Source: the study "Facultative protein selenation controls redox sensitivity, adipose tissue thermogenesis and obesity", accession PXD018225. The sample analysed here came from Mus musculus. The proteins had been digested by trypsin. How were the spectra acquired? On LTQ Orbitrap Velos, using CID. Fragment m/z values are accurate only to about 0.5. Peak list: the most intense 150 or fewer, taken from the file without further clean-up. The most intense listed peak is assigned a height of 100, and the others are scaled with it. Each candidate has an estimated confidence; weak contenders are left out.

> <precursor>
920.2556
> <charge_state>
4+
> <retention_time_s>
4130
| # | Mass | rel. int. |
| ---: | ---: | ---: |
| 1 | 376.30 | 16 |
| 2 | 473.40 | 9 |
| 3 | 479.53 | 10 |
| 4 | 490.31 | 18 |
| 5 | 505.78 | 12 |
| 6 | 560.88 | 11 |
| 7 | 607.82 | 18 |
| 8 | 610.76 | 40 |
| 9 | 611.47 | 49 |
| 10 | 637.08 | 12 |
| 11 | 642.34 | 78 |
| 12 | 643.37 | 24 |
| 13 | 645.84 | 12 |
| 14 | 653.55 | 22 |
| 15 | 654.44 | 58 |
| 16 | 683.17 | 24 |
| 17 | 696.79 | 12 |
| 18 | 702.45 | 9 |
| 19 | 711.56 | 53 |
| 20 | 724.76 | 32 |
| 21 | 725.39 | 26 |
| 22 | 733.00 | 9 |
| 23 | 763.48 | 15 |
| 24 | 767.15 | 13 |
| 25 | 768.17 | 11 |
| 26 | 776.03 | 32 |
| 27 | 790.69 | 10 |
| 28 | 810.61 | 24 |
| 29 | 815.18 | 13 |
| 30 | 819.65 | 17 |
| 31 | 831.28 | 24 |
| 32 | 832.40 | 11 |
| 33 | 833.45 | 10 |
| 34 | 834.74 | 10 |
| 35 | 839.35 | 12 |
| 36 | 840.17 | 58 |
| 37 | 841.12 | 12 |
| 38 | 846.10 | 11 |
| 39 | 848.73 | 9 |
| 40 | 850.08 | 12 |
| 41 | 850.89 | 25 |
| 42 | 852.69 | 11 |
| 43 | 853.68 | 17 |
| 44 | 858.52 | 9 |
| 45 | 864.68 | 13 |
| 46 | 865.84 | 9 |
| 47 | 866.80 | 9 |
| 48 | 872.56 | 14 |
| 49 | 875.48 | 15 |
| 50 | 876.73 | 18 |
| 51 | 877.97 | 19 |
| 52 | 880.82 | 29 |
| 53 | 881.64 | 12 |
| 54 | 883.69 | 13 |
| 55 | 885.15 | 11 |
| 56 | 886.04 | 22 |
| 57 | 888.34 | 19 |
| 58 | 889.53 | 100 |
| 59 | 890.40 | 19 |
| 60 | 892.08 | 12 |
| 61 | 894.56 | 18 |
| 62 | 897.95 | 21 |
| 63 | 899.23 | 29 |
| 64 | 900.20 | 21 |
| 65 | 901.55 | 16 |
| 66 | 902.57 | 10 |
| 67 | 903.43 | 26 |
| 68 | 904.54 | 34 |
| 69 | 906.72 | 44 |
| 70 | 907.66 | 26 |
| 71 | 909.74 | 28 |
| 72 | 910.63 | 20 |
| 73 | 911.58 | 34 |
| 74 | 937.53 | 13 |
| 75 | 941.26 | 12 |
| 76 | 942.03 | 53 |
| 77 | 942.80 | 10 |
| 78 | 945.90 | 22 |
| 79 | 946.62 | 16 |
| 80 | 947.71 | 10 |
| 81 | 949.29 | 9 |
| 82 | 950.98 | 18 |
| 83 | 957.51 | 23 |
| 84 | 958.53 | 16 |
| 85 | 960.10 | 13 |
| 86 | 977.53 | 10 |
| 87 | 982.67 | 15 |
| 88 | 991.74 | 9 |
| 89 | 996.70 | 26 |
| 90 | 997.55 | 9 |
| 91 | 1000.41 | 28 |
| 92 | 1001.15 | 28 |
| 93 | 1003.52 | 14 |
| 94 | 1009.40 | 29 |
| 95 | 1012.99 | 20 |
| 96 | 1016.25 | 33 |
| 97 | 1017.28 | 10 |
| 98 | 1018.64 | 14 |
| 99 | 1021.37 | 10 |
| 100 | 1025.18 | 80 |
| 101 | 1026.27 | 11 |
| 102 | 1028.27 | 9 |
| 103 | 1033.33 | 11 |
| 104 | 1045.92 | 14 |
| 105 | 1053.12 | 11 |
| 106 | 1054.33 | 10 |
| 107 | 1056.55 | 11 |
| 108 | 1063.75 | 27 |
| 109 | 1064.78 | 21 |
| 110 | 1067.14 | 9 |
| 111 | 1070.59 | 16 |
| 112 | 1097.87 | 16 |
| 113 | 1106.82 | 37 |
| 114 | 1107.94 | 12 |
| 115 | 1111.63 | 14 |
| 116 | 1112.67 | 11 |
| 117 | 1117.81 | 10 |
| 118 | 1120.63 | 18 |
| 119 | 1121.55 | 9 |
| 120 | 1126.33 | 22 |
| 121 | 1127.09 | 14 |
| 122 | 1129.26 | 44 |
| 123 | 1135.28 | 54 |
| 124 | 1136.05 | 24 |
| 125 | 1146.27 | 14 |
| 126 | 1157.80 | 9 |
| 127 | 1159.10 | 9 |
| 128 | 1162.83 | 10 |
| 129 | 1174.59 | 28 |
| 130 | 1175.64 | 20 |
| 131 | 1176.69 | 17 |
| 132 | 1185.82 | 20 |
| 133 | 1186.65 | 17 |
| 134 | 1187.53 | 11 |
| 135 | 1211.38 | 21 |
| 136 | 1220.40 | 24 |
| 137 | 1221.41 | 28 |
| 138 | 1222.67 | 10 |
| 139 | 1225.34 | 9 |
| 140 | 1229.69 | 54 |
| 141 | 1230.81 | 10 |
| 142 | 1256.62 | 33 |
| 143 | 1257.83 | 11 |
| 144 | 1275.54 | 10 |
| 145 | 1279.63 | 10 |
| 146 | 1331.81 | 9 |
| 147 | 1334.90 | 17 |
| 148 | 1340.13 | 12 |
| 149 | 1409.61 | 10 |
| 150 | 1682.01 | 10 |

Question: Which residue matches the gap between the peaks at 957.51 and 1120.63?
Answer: That is a gap of 163.12, so it matches tyrosine (Y) (residue mass 163.06).

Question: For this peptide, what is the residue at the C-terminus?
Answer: The residue is lysine (K).

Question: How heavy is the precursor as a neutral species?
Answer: Subtract 1.00728 from the m/z and multiply the result by 4: 3676.993 Da.

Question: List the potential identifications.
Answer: [+229.1629]-AGGAGVPAFYTSTGYGTLVQEGGSPIK[+229.1629]YNK[+229.1629] (confident, 99%)

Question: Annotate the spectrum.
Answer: y1 = 376.30, y2 = 490.31, b6 = 642.34, b6 M+1 = 643.37, y3 = 653.55, y7²⁺ = 654.44, y9²⁺ = 711.56, y10²⁺ = 776.03, b8 = 810.61, y11²⁺ = 840.17, y12²⁺ = 889.53, b17²⁺ = 894.56, b18-H2O²⁺ = 942.03, b9 = 957.51, b9 M+1 = 958.53, y15²⁺ = 1025.18, y16²⁺ = 1106.82, b10 = 1120.63, b10 M+1 = 1121.55, b21²⁺ = 1129.26, y17²⁺ = 1135.28, b22²⁺ = 1157.80, y18²⁺ = 1185.82, y20²⁺ = 1279.63, b26²⁺ = 1334.90, b13 = 1409.61